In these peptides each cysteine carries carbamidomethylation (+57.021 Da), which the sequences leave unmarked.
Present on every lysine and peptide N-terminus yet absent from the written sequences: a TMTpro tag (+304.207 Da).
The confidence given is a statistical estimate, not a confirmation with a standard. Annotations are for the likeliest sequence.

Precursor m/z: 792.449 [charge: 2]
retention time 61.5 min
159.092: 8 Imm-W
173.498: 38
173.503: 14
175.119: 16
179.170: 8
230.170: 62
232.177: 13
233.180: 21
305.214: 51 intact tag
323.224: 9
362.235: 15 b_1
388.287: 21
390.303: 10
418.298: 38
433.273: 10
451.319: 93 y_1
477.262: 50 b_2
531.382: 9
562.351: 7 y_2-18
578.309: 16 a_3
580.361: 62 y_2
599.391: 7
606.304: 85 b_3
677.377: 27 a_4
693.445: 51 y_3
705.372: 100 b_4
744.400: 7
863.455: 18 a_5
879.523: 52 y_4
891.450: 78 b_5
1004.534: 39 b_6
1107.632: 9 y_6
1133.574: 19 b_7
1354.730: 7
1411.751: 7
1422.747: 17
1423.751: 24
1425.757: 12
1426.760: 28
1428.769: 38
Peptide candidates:
  GDEVWIEK (confident, 99%)
Elemental formula: C60[13C]14H116N12[15N]4O21; Intensity explained: 65%; Bonds covered: 7 of 7; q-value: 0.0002; Protein match: Complement C1q subcomponent subunit A (C1qa, P31720); Location: 212-219; Species: Rattus norvegicus; Neutral mass: 1582.883 Da; Order taken from the database: none

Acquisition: This sample is of Rattus norvegicus origin. Proteins were proteolysed with trypsin. Instrument: Orbitrap Fusion (fragmentation by HCD).